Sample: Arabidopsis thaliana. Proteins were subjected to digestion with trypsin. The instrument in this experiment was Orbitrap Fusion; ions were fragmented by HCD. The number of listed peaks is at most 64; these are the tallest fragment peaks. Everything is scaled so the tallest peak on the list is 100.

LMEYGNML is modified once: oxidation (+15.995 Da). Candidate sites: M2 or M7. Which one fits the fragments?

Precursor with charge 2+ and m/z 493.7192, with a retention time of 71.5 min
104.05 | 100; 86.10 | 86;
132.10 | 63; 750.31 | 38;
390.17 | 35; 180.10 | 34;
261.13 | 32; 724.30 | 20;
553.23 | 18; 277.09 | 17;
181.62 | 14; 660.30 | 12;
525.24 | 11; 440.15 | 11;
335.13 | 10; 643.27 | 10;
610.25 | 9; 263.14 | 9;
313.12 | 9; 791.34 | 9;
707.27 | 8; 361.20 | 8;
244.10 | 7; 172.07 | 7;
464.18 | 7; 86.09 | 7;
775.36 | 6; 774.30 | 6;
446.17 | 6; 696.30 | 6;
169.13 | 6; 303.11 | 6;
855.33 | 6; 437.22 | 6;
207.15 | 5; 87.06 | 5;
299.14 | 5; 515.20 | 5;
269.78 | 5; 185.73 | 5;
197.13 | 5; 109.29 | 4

The location is M2: LM[Oxidation]EYGNML. The signal assigned to b2 at 261.13, b3 at 390.17 and b4 at 553.23 is compatible with M2 and not with M7.

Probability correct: 99%
Annotation: 86.10 immonium L/I; 87.06 immonium N; 104.05 immonium M; 132.10 y1; 172.07 GN internal; 197.13 b2-CH4SO; 261.13 b2; 263.14 y2; 277.09 M[Oxidation]E internal; 303.11 GNM internal; 335.13 YGN internal; 390.17 b3; 440.15 M[Oxidation]EY internal; 464.18 EYGN internal; 525.24 a4; 553.23 b4; 610.25 b5; 660.30 b6-CH4SO; 696.30 a6; 707.27 b6-NH3; 724.30 b6; 791.34 b7-CH4SO; 855.33 b7